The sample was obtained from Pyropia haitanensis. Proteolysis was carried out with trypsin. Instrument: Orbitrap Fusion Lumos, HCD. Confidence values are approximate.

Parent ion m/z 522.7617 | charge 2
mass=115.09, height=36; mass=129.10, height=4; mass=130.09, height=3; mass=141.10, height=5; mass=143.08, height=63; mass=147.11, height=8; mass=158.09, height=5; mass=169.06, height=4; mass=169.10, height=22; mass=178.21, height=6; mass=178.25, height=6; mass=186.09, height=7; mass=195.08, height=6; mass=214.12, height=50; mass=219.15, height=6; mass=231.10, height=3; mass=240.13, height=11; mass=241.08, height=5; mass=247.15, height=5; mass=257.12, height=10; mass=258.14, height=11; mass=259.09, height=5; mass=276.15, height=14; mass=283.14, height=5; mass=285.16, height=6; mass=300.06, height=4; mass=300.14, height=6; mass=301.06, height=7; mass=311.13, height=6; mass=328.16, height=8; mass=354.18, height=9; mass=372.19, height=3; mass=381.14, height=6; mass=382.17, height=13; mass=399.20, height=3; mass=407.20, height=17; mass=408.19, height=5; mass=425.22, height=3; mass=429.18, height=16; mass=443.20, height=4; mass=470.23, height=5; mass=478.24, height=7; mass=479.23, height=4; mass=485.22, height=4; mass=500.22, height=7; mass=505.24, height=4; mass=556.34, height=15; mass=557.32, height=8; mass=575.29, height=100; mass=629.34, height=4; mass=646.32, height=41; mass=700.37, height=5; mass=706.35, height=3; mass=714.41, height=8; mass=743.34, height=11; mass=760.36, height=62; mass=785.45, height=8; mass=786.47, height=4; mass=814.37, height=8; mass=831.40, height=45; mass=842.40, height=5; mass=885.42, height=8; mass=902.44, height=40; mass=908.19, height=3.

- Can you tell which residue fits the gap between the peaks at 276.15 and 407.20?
  The step is 131.05; methionine (M) has residue mass 131.04 and matches it.

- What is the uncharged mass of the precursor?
  1043.509 Da, obtained as 2 × (m/z − 1.00728).

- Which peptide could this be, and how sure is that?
  AAAANAPAMEK [near certain]

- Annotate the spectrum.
  147.11 = y1, 276.15 = y2, 407.20 = y3, 478.24 = y4, 575.29 = y5, 646.32 = y6, 760.36 = y7, 831.40 = y8, 902.44 = y9, 143.08 = b2, 214.12 = b3, 285.16 = b4, 399.20 = b5, 470.23 = b6, 129.10 = y1-H2O, 130.09 = y1-NH3, 258.14 = y2-H2O, 743.34 = y7-NH3, 814.37 = y8-NH3, 885.42 = y9-NH3, 382.17 = b5-NH3, 115.09 = a2, 141.10 = internal-AP-CO, 158.09 = internal-AN-CO, 169.10 = internal-AP, 186.09 = internal-AN, 240.13 = internal-APA, 257.12 = internal-AAN, 283.14 = internal-NAP, 300.14 = internal-PAM, 328.16 = internal-AAAN, 354.18 = internal-ANAP, 429.18 = internal-PAME